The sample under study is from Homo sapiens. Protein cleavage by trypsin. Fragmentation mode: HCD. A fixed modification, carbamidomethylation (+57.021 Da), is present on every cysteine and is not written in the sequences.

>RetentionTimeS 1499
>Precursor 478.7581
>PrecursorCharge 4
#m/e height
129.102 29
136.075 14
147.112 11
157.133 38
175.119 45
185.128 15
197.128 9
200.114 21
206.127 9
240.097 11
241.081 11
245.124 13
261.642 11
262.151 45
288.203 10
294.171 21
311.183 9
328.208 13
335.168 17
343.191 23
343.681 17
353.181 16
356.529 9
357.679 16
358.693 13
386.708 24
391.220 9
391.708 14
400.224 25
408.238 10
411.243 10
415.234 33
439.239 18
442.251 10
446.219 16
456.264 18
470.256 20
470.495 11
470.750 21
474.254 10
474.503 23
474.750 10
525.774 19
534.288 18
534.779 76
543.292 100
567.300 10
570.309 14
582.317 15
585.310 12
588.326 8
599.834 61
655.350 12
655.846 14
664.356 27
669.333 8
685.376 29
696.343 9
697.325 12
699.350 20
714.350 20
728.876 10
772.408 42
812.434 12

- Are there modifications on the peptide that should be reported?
  Yes. Modification entry: carbamylation on the N-terminus.

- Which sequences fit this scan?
  (carb)-RKQEELQQLEQQRR
Estimated confidence: 99%

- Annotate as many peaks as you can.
  175.119  y1
200.114  b1
294.171  y4^2+
311.183  b2-17
328.208  b2
357.679  b5^2+
358.693  y5^2+
400.224  y9^3+
415.234  y6^2+
439.239  b3-17
442.251  y3-17
456.264  b3
470.256  y7-18^2+
470.750  y7-17^2+
474.254  precursor-18^4+
474.503  precursor-17^4+
474.750  precursor-17^4+ isotope
534.288  y8-18^2+
534.779  y8-17^2+
543.292  y8^2+
567.300  b4-18
570.309  y4-17
585.310  b4
599.834  y9^2+
655.350  y10-18^2+
655.846  y10-17^2+
664.356  y10^2+
696.343  b5-18
697.325  b5-17
699.350  y5-17
714.350  b5
728.876  y11^2+
812.434  y6-17

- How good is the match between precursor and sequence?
  That is an error of -0.1 ppm, since the calculated m/z is 478.7581.

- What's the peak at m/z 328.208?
  m/z 328.208 is identified as b2, representing the first 2 residues (RK), charge 1+.